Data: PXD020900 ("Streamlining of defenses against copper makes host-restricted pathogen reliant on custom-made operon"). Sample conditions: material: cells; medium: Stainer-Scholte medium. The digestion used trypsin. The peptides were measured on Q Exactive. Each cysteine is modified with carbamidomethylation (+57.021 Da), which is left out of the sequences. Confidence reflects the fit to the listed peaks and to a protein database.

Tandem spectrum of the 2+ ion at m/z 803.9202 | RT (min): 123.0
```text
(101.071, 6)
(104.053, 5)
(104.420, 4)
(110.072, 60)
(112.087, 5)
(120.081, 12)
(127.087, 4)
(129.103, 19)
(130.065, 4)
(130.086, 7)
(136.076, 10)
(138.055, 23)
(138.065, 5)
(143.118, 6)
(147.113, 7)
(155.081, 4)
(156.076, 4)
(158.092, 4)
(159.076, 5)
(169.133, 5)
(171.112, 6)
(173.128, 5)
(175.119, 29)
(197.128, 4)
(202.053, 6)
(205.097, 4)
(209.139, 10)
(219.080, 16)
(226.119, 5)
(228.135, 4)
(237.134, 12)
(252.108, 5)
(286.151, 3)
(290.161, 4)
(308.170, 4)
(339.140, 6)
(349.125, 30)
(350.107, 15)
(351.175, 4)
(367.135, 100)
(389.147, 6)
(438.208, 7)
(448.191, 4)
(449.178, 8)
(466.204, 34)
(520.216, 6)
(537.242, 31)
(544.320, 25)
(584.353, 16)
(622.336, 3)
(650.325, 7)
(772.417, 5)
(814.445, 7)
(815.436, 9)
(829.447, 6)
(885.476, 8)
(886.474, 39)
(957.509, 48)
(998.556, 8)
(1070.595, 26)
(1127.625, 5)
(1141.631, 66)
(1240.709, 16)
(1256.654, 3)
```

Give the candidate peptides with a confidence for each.
* DNHVAIAGGIDAAVQR (99%)

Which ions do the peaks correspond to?
175.119 = y1, 544.320 = y5, 829.447 = y8, 886.474 = y9, 957.509 = y10, 1070.595 = y11, 1141.631 = y12, 1240.709 = y13, 367.135 = b3, 466.204 = b4, 537.242 = b5, 650.325 = b6, 158.092 = y1-NH3, 286.151 = y2-NH3, 349.125 = b3-H2O, 350.107 = b3-NH3, 448.191 = b4-H2O, 449.178 = b4-NH3, 520.216 = b5-NH3, 339.140 = a3, 438.208 = a4, 143.118 = internal VA-CO, 171.112 = internal VA, 209.139 = internal HV-CO, 228.135 = internal VQ, 237.134 = internal HV, 252.108 = internal NH, 308.170 = internal HVA, 351.175 = internal NHV, 101.071 = imm Q, 110.072 = imm H, 112.087 = imm R-NH3
Probable co-eluting peptide: AM[+15.9949]MEQLATEPVVNR/2 at m/z 802.89, with 219.080 = b2, 584.353 = y5, 814.445 = y7, 885.476 = y8, 998.556 = y9